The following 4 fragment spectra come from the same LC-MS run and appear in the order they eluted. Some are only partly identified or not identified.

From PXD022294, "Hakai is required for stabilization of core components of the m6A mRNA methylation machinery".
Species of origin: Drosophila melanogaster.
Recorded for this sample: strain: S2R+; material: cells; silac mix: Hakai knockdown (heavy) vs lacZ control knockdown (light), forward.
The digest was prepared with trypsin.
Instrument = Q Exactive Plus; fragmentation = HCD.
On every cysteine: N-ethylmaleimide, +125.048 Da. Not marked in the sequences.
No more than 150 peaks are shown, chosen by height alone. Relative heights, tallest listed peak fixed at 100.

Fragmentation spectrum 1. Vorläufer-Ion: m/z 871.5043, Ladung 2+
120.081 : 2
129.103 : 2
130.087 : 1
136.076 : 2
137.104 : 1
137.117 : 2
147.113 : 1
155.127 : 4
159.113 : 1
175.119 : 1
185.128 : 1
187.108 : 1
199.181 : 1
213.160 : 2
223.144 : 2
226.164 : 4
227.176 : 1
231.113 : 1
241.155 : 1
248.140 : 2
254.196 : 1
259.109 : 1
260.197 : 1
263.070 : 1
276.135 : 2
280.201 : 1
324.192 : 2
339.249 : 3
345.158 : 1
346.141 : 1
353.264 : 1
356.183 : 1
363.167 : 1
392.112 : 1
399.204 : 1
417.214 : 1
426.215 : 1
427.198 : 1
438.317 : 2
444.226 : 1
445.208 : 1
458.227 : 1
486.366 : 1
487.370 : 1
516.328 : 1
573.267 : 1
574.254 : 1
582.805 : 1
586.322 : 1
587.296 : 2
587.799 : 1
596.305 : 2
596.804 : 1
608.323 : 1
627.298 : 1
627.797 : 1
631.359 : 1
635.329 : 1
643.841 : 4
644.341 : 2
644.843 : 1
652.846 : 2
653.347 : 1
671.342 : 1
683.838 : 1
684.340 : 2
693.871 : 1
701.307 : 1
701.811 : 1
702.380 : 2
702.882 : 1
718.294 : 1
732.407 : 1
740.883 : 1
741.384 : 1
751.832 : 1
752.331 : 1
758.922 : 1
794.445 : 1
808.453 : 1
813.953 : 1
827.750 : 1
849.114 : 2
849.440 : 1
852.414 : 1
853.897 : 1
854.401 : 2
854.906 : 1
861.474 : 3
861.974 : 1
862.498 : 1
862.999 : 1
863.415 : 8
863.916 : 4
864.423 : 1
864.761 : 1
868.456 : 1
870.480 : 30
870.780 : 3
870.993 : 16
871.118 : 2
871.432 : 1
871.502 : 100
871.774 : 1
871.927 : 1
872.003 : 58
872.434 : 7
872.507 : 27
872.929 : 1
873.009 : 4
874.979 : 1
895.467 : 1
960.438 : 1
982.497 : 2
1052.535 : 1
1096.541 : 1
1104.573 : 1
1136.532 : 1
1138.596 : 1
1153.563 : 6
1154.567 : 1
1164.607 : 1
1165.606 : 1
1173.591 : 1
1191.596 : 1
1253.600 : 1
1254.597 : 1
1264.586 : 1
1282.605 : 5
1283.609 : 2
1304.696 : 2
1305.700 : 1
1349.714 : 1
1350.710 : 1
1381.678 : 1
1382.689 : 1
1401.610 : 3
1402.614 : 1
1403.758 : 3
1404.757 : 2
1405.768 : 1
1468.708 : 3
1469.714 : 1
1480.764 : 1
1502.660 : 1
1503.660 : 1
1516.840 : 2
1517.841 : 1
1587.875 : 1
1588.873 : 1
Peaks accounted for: 137.117 -> y1-H2O | 155.127 -> y1 | 226.164 -> y2 | 280.201 -> b2 | 339.249 -> y3 | 438.317 -> y4 | 587.296 -> b11-H2O++ | 587.799 -> b11-H2O++ M+1 | 596.305 -> b11++ | 596.804 -> b11++ M+1 | 643.841 -> b12-H2O++ | 644.341 -> b12-H2O++ M+1 | 644.843 -> b12-H2O++ M+2 | 652.846 -> b12++ | 653.347 -> b12++ M+1 | 693.871 -> b13-NH3++ | 702.380 -> b13++ | 702.882 -> b13++ M+1 | 758.922 -> b14++ | 794.445 -> b15++ | 862.498 -> parent-H2O++ | 862.999 -> parent-H2O++ M+1 | 871.502 -> parent++ | 872.003 -> parent++ M+1 | 872.507 -> parent++ M+2 | 873.009 -> parent++ M+3 | 1104.573 -> b10 | 1173.591 -> b11-H2O | 1191.596 -> b11 | 1304.696 -> b12 | 1305.700 -> b12 M+1 | 1403.758 -> b13 | 1404.757 -> b13 M+1 | 1405.768 -> b13 M+2 | 1516.840 -> b14 | 1517.841 -> b14 M+1 | 1587.875 -> b15 | 1588.873 -> b15 M+1
Best hit: LR[+10.0083]GPENENLASIVLAK[+8.0142]
P(correct): 75%
Alternatives: something else, 25%

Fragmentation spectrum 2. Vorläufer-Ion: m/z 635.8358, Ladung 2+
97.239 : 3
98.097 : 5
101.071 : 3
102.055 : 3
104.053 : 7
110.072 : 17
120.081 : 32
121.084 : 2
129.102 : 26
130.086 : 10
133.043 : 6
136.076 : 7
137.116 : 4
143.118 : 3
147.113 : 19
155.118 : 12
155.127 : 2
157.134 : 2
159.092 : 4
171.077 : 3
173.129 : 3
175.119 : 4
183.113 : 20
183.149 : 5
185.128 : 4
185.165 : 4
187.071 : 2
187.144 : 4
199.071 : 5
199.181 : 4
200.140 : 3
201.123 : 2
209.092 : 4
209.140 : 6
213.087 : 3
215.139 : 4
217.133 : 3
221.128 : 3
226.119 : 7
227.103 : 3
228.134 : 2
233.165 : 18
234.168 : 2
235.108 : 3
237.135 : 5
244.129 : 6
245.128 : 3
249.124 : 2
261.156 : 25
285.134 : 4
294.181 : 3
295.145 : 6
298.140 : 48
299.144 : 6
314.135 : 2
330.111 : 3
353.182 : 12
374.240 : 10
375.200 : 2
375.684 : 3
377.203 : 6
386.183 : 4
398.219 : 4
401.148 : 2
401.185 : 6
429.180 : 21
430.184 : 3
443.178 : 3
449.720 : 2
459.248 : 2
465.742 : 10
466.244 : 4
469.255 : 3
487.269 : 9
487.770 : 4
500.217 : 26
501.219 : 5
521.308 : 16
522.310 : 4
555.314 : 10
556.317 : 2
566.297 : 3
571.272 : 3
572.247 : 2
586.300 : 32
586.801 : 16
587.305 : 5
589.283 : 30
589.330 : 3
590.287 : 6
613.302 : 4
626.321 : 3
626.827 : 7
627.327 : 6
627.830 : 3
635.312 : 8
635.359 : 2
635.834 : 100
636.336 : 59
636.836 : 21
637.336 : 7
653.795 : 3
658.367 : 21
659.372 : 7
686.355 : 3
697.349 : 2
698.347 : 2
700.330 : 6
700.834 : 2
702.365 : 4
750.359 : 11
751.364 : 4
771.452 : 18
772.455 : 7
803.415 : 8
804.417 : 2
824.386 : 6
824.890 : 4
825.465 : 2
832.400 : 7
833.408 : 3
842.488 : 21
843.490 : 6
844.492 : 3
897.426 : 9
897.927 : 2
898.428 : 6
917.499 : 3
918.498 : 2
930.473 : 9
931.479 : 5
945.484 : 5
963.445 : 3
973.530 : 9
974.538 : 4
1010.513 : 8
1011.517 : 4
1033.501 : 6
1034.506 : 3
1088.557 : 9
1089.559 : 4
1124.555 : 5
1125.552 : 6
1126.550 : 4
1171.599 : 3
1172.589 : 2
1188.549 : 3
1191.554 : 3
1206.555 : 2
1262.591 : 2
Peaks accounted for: none
Best hit: unknown

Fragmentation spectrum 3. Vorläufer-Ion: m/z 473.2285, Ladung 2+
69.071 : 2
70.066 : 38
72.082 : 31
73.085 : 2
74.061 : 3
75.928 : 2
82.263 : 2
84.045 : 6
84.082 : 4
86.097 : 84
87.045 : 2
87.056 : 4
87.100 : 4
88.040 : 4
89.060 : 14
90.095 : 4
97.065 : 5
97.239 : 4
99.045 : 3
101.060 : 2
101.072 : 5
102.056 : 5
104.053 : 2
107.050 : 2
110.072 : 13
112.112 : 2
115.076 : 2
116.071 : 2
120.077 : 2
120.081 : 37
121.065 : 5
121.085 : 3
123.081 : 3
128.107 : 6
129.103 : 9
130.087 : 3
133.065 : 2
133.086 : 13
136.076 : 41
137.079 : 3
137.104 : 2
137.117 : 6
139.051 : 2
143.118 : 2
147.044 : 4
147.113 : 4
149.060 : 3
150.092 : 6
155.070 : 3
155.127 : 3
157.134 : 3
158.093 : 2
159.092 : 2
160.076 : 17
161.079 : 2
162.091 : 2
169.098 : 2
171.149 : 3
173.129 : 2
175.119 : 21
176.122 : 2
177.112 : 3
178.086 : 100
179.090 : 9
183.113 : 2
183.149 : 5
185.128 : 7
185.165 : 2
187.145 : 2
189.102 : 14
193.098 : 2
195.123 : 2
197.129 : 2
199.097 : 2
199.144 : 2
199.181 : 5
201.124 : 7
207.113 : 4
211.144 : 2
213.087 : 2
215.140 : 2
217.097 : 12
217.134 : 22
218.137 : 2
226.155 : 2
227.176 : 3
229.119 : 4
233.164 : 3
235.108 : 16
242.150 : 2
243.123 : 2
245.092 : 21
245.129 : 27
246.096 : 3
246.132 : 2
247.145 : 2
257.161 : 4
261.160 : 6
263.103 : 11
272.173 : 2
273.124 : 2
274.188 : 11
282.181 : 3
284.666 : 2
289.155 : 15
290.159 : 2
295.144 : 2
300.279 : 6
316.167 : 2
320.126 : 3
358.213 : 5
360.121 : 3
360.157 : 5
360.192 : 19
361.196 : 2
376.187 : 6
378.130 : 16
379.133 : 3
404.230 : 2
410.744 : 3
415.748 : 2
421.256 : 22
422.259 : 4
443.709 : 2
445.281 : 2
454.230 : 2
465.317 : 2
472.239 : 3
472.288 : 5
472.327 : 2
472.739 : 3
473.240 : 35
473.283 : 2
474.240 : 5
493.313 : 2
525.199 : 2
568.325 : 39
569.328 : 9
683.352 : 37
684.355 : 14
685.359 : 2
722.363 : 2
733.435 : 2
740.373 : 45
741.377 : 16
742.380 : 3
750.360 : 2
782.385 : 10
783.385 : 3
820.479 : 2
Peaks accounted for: 72.082 -> V immonium | 73.085 -> V immonium M+1 | 88.040 -> D immonium | 120.081 -> F immonium | 121.085 -> F immonium M+1 | 136.076 -> Y immonium | 137.079 -> Y immonium M+1 | 158.093 -> y1-NH3 | 175.119 -> y1 | 176.122 -> y1 M+1 | 178.086 -> a1 | 179.090 -> a1 M+1 | 235.108 -> a2 | 245.092 -> b2-H2O | 246.096 -> b2-H2O M+1 | 247.145 -> FV internal | 257.161 -> y2-NH3 | 263.103 -> b2 | 274.188 -> y2 | 284.666 -> y4++ | 295.144 -> FF internal | 320.126 -> GDF internal | 360.121 -> b3-H2O | 378.130 -> b3 | 379.133 -> b3 M+1 | 404.230 -> y3-NH3 | 421.256 -> y3 | 422.259 -> y3 M+1 | 525.199 -> b4 | 568.325 -> y4 | 569.328 -> y4 M+1 | 683.352 -> y5 | 684.355 -> y5 M+1 | 685.359 -> y5 M+2 | 722.363 -> y6-H2O | 740.373 -> y6 | 741.377 -> y6 M+1 | 742.380 -> y6 M+2
Best hit: [+42.0106]-YGDFFVR
P(correct): 85%
Alternatives: something else, 15%
Elemental formula: C46H60N10O12 | Error: +3.4 ppm | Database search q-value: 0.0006 | Protein's organism: Drosophila melanogaster

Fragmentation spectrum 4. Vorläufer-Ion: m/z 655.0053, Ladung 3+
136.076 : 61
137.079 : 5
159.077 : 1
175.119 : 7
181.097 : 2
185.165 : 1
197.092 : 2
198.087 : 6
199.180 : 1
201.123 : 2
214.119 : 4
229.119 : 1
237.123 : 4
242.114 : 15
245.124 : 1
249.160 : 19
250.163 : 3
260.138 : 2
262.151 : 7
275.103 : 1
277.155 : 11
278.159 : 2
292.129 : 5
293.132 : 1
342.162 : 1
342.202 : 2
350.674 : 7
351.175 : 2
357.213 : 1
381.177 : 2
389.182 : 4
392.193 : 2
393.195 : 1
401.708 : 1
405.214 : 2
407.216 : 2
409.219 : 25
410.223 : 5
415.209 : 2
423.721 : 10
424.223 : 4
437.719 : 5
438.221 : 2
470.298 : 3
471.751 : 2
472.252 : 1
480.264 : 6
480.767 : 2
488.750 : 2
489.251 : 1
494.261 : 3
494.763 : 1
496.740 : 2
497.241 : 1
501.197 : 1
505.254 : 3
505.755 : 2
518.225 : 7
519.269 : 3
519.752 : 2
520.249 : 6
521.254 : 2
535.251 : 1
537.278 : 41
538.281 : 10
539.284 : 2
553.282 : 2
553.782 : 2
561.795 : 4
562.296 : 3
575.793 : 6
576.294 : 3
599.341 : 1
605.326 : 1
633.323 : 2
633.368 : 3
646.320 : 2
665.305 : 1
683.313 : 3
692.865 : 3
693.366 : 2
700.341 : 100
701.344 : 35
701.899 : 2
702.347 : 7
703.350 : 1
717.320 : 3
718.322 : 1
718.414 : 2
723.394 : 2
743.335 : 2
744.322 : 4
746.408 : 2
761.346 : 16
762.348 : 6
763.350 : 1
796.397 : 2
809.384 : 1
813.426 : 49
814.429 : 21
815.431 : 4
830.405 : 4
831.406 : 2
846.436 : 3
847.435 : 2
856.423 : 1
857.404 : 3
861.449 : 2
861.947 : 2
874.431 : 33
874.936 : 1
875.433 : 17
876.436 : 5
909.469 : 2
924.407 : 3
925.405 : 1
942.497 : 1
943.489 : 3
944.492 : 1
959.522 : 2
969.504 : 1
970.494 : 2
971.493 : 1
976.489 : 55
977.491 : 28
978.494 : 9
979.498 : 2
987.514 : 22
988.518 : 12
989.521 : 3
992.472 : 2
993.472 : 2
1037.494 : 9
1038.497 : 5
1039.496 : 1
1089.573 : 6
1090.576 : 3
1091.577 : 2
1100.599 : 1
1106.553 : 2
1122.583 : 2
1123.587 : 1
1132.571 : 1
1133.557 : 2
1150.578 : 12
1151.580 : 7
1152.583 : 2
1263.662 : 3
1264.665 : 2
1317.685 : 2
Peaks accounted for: 136.076 -> Y immonium | 137.079 -> Y immonium M+1 | 175.119 -> y1 | 201.123 -> DI-CO internal | 214.119 -> a2 | 229.119 -> DI internal | 242.114 -> b2 | 245.124 -> y2-NH3 | 249.160 -> IY-CO internal | 250.163 -> IY-CO internal M+1 | 260.138 -> y4-H2O++ | 262.151 -> y2 | 277.155 -> IY internal | 278.159 -> IY internal M+1 | 292.129 -> YQ internal | 293.132 -> YQ internal M+1 | 342.162 -> y5-NH3++ | 342.202 -> DII internal | 350.674 -> y5++ | 351.175 -> y5++ M+1 | 357.213 -> KDI internal | 381.177 -> b6++ | 389.182 -> b3 | 392.193 -> y3-NH3 | 393.195 -> y3-NH3 M+1 | 405.214 -> FEK internal | 407.216 -> y6++ | 409.219 -> y3 | 410.223 -> y3 M+1 | 437.719 -> b7++ | 438.221 -> b7++ M+1 | 470.298 -> KDII internal | 488.750 -> y7++ | 489.251 -> y7++ M+1 | 494.261 -> b8++ | 494.763 -> b8++ M+1 | 501.197 -> b4-NH3 | 518.225 -> b4 | 519.269 -> y4-H2O | 520.249 -> y4-NH3 | 521.254 -> y4-NH3 M+1 | 537.278 -> y4 | 538.281 -> y4 M+1 | 539.284 -> y4 M+2 | 575.793 -> b9++ | 576.294 -> b9++ M+1 | 646.320 -> b5 | 683.313 -> y5-NH3 | 700.341 -> y5 | 701.344 -> y5 M+1 | 702.347 -> y5 M+2 | 703.350 -> y5 M+3 | 723.394 -> y11++ | 743.335 -> b6-H2O | 744.322 -> b6-NH3 | 761.346 -> b6 | 762.348 -> b6 M+1 | 763.350 -> b6 M+2 | 796.397 -> y6-NH3 | 813.426 -> y6 | 814.429 -> y6 M+1 | 815.431 -> y6 M+2 | 846.436 -> a7 | 847.435 -> a7 M+1 | 856.423 -> b7-H2O | 857.404 -> b7-NH3 | 861.449 -> y13++ | 861.947 -> y13++ M+1 | 874.431 -> b7 | 875.433 -> b7 M+1 | 876.436 -> b7 M+2 | 909.469 -> y14-H2O++ | 959.522 -> a8 | 969.504 -> b8-H2O | 970.494 -> b8-NH3 | 971.493 -> b8-NH3 M+1 | 976.489 -> y7 | 977.491 -> y7 M+1 | 978.494 -> y7 M+2 | 979.498 -> y7 M+3 | 987.514 -> b8 | 988.518 -> b8 M+1 | 989.521 -> b8 M+2 | 1089.573 -> y8 | 1090.576 -> y8 M+1 | 1091.577 -> y8 M+2 | 1122.583 -> a9 | 1123.587 -> a9 M+1 | 1132.571 -> b9-H2O | 1133.557 -> b9-NH3 | 1150.578 -> b9 | 1151.580 -> b9 M+1 | 1152.583 -> b9 M+2 | 1263.662 -> b10 | 1264.665 -> b10 M+1 | 1317.685 -> y10
Best hit: [+26.0157]-TNFEKDIIYLYQFSR
P(correct): 70%
Alternatives: something else, 30%